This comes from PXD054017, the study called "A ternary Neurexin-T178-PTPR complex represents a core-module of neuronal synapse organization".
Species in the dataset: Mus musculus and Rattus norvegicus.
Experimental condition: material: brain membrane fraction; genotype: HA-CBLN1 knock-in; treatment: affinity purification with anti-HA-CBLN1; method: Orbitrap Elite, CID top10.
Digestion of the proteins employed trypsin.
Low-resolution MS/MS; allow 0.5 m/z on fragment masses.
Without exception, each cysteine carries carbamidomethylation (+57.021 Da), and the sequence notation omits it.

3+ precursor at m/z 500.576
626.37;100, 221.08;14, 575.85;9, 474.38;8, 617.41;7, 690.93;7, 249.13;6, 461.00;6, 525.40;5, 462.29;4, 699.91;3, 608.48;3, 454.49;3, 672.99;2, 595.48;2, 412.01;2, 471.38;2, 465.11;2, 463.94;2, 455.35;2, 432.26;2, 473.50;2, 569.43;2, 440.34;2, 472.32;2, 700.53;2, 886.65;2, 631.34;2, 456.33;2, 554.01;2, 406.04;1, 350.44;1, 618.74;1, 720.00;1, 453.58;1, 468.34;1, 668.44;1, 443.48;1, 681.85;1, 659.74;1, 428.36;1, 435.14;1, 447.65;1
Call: TFTTYWMHWVK (secure)
Formula: C74H98N16O16S | Bonds covered: 5 of 10 | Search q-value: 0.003 | Neutral mass: 1498.706 Da | Termini: one end was not made by the enzyme | Residues whose order the peaks leave open: Y5-H8, W9-K11
Peaks accounted for: 221.08 (a2) | 249.13 (b2) | 432.26 (y3) | 525.40 (y7++) | 575.85 (y8++) | 617.41 (y9-H2O++) | 626.37 (y9++) | 690.93 (y10-H2O++) | 699.91 (y10++)